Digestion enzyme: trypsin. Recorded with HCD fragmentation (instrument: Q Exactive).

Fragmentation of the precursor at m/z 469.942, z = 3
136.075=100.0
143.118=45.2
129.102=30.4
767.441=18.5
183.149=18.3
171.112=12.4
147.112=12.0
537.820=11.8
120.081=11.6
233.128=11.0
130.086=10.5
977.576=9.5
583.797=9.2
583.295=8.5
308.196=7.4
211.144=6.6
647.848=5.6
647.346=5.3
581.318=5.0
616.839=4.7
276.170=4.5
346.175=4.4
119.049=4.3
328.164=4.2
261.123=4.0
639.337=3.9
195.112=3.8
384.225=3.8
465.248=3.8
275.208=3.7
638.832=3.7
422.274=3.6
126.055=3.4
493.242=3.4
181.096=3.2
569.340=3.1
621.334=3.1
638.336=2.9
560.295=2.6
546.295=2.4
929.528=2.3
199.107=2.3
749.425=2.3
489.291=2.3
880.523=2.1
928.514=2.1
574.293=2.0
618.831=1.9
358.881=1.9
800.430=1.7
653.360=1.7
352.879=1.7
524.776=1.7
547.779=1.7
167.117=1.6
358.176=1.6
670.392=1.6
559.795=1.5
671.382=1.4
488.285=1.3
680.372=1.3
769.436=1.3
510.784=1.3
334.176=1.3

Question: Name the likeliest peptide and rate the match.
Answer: GLYPPIPTFFKK
Estimated confidence: high, 99%
Could also be: none found

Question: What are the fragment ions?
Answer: 136.075 [immonium Y], 143.118 [a2], 129.102 [y1-H2O], 767.441 [y6], 183.149 [int. PI-CO], 171.112 [b2], 147.112 [y1], 537.820 [y9++], 120.081 [immonium F], 233.128 [int. YP-CO], 130.086 [y1-NH3], 977.576 [y8], 308.196 [int. PPI], 211.144 [int. PI], 276.170 [int. FK], 346.175 [int. PTF], 328.164 [int. PTF-H2O], 261.123 [int. YP], 195.112 [int. PP], 384.225 [y6++], 275.208 [y2], 422.274 [y3], 493.242 [int. PTFF], 181.096 [int. PT-H2O], 569.340 [y4], 621.334 [int. PTFFK], 199.107 [int. PT], 749.425 [y6-H2O], 489.291 [y8++], 880.523 [y7], 358.881 [y9+++], 653.360 [y5-NH3], 167.117 [int. PP-CO], 358.176 [int. YPP], 670.392 [y5], 334.176 [b3]